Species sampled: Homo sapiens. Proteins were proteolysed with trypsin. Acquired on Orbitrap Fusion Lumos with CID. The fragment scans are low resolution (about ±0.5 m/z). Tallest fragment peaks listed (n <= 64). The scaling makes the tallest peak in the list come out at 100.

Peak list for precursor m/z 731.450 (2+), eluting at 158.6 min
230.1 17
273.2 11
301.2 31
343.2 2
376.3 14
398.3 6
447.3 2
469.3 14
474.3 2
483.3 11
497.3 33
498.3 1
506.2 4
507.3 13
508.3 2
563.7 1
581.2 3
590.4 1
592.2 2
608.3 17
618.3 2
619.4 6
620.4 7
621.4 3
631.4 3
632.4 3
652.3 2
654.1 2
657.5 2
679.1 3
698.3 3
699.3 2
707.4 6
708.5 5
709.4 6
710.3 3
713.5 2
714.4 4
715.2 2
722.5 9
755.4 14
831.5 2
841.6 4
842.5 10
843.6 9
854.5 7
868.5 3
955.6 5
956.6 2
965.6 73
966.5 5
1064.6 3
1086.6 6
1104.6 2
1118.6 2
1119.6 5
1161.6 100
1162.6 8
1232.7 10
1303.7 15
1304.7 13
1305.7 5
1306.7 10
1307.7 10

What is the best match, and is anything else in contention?
[TMT6plex]-APVPLFTMK[TMT6plex] (99%)

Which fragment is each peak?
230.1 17 unassigned
273.2 11 a1
301.2 31 b1
343.2 2 unassigned
376.3 14 y1
398.3 6 b2
447.3 2 unassigned
469.3 14 a3
474.3 2 unassigned
483.3 11 y6^2+
497.3 33 b3
498.3 1 b3 isotope
506.2 4 unassigned
507.3 13 y2
508.3 2 y2 isotope
563.7 1 unassigned
581.2 3 y8^2+
590.4 1 unassigned
592.2 2 unassigned
608.3 17 y3
618.3 2 unassigned
619.4 6 unassigned
620.4 7 unassigned
621.4 3 unassigned
631.4 3 unassigned
632.4 3 unassigned
652.3 2 unassigned
654.1 2 unassigned
657.5 2 unassigned
679.1 3 unassigned
698.3 3 unassigned
699.3 2 unassigned
707.4 6 b5
708.5 5 unassigned
709.4 6 unassigned
710.3 3 unassigned
713.5 2 unassigned
714.4 4 unassigned
715.2 2 unassigned
722.5 9 p-H2O^2+
755.4 14 y4
831.5 2 unassigned
841.6 4 unassigned
842.5 10 unassigned
843.6 9 unassigned
854.5 7 b6
868.5 3 y5
955.6 5 b7
956.6 2 b7 isotope
965.6 73 y6
966.5 5 y6 isotope
1064.6 3 y7
1086.6 6 b8
1104.6 2 unassigned
1118.6 2 unassigned
1119.6 5 unassigned
1161.6 100 y8
1162.6 8 y8 isotope
1232.7 10 unassigned
1303.7 15 unassigned
1304.7 13 unassigned
1305.7 5 unassigned
1306.7 10 unassigned
1307.7 10 unassigned

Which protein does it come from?
Kinesin-like protein KIF18B (KIF18B, Q86Y91), residues 760 to 768.

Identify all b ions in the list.
b1, b2, b3, b5, b6, b7 and b8.

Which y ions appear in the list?
y1, y2, y3, y4, y5, y6, y7 and y8.